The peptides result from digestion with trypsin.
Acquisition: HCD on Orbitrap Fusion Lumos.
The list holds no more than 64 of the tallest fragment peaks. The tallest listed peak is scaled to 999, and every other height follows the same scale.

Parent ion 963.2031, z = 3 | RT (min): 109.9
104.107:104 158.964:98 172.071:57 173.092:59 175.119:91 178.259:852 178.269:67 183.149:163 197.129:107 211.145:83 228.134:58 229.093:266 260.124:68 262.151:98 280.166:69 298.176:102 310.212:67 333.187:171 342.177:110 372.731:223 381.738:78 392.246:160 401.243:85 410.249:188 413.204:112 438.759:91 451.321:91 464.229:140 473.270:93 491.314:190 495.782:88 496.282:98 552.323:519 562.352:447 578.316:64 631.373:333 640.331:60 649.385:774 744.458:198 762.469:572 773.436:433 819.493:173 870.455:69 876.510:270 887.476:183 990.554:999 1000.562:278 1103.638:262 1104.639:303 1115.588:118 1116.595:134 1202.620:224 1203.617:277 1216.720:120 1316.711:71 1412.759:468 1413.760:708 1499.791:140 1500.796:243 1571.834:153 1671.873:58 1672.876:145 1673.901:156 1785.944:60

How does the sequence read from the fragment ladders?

The precursor m/z of 963.2031 at charge 3+ translates to a neutral mass of 2886.587 Da.

The y-ion series, read from the C-terminus, with a start of 19.018 (water plus a proton):
y1 175.119: +156.101 = R
y2 262.151: +87.032 = S
y3 333.187: +71.036 = A
y4 464.229: +131.042 = M
y ion 773.436: +309.207 = a gap of unknown composition
y ion 887.476: +114.040 = N
y ion 1000.562: +113.086 = L/I
y ion 1115.588: +115.026 = D
y ion 1202.620: +87.032 = S
y ion 1412.759: +210.139 = tentatively L/I + P, order unknown
y ion 1499.791: +87.032 = S
y ion 1671.873: +172.082 = tentatively A + T, order unknown
Remaining mass between the last y ion and MH+: 1215.72 = a gap of unknown composition

Series: b; read from: N-terminus; start: a proton (1.007):
b1 392.246: +391.239 = S with the terminal +304.21
b2 491.314: +99.068 = V
b3 562.352: +71.038 = A
b4 649.385: +87.033 = S
b5 762.469: +113.084 = L/I
b6 819.493: +57.024 = G
b7 876.510: +57.017 = G
b8 990.554: +114.044 = N
b9 1103.638: +113.084 = L/I
b10 1216.720: +113.082 = L/I

So far the sequence reads [TMTpro]-SVASLGGNLL[172.082 Da]S[210.139 Da]SDLN[309.207 Da]MASR, with masses in place of the unread parts. L = Leu or Ile.

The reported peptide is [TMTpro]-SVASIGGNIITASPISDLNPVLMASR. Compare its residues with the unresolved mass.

TA accounts for the 172.082 gap (calc. 172.085).
PI accounts for the 210.139 gap (calc. 210.137).
PVL accounts for the 309.207 gap (calc. 309.205).
The peptide's calculated mass is 2886.581 Da.

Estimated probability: 99%
Interpreted peaks: 175.119 y1, 262.151 y2, 333.187 y3, 464.229 y4, 773.436 y7, 887.476 y8, 1000.562 y9, 1115.588 y10, 1202.620 y11, 1412.759 y13, 1499.791 y14, 1671.873 y16, 392.246 b1, 491.314 b2, 562.352 b3, 649.385 b4, 762.469 b5, 819.493 b6, 876.510 b7, 990.554 b8, 1103.638 b9, 1216.720 b10, 870.455 y8-NH3, 631.373 b4-H2O, 744.458 b5-H2O, 172.071 int(GN), 173.092 int(TA), 183.149 int(PI-CO), 197.129 int(PV), 211.145 int(PI), 228.134 int(NI), 229.093 int(GGN), 260.124 int(TAS), 280.166 int(SPI-H2O), 298.176 int(SPI), 310.212 int(PVL), 342.177 int(IGGN), 413.204 int(PISD), 640.331 int(PISDLN), 1104.639 b9 13C, 1116.595 y10 13C, 1203.617 y11 13C, 1413.760 y13 13C, 1500.796 y14 13C